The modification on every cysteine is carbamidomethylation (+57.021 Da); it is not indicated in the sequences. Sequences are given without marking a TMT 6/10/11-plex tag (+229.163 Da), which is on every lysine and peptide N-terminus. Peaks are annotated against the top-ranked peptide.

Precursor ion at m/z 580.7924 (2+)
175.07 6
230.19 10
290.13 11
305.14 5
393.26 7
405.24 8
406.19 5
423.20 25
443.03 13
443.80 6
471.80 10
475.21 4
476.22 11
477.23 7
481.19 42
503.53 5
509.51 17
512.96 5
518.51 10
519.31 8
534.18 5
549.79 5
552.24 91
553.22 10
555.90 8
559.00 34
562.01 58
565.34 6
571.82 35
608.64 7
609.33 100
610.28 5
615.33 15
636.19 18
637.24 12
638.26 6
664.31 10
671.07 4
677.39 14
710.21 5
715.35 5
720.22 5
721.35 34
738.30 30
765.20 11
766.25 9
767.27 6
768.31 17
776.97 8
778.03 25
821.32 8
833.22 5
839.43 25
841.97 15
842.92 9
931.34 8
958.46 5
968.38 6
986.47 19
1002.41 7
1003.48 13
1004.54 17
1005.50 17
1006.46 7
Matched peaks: {"y1": 175.07, "y3": 423.20, "y4": 552.24, "y6": 768.31, "b1": 393.26, "b3": 609.33, "b4": 738.30, "b5": 839.43, "b6": 986.47, "y2-NH3": 305.14, "y3-H2O": 405.24, "y4-H2O": 534.18, "b2-H2O": 476.22, "b4-H2O": 720.22, "b5-H2O": 821.32, "b6-H2O": 968.38, "a6": 958.46, "precursor-H2O(2+)": 571.82, "y4 13C": 553.22, "b3 13C": 610.28}
Best hit: YTDETFR
Reliability: 0.98
Mods: only the fixed ones; Precursor mass error: -0.9 ppm; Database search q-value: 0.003; Protein match: Ceruloplasmin (CP, P00450); Protein positions: 75-81; Organism: Homo sapiens; Measured neutral mass: 1159.570 Da

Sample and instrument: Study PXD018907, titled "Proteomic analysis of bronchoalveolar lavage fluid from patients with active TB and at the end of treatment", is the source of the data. The sample material stems from Homo sapiens. Sample details: material: bronchoalveolar lavage fluid supernatant; mixed groups: active TB pretreatment and end of treatment in one TMT set; extract: albumin and IgG depleted, C18 StageTip fractionated peptides; fraction: fraction 2. For digestion, trypsin was used. Instrument = Orbitrap Fusion Lumos; fragmentation = CID. Fragment m/z values are accurate only to about 0.5.